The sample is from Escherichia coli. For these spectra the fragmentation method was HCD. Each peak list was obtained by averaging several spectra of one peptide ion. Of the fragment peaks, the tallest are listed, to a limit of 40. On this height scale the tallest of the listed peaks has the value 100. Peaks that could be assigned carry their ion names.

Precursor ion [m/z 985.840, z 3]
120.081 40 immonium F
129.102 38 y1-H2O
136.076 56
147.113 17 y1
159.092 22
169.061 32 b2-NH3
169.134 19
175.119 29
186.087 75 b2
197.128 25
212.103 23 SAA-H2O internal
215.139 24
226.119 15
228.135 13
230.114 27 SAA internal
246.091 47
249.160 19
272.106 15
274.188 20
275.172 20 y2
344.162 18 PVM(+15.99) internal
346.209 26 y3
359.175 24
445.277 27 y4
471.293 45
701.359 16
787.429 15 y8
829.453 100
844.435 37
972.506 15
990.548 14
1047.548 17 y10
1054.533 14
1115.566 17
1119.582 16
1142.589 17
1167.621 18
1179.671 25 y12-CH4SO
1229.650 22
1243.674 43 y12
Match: GQMSAAGFTLAGADHAIIPVM(+15.99)LGDAVVAQK
Certainty: 0.90
Formula: C129H211N35O40S2 | Cleavages seen: 8 of 29 | Residues whose order the peaks leave open: G1-Q2, M3-I18, P19-V20, M21-L22, G23-V26